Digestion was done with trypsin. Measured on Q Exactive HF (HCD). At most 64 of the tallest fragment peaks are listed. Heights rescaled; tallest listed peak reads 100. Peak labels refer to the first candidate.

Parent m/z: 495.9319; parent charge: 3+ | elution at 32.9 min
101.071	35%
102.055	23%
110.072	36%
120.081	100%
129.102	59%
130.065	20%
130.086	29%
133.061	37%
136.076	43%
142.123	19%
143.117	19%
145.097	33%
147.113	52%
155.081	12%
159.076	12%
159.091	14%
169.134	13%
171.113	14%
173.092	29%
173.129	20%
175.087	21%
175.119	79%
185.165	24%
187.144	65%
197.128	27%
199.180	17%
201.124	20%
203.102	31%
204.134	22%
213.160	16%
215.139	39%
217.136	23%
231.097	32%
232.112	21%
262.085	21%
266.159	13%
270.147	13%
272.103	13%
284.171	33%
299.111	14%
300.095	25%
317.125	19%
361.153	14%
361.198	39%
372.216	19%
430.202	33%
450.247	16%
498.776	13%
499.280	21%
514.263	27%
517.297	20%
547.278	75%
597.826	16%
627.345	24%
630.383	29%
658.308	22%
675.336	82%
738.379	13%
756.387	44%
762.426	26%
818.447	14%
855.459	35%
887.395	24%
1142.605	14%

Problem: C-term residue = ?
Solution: K (lysine).

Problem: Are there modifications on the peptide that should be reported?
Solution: No.

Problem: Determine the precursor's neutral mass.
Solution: Computed: 1484.774 Da. Method: (m/z − 1.00728) × 3.

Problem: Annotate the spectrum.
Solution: 102.055 imm(E); 110.072 imm(H); 129.102 y1-H2O; 130.086 y1-NH3; 147.113 y1; 187.144 a2; 197.128 b2-H2O; 215.139 b2; 266.159 y2-H2O; 284.171 y2; 514.263 y4; 627.345 y5; 738.379 y6-H2O; 756.387 y6; 855.459 y7; 1142.605 y10

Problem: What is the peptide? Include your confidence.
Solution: ITESSLVEITEHK, probability 99%

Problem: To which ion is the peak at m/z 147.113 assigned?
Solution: Ion: y1. m/z: 147.113. Corresponds to the last residue (K), charge 1+.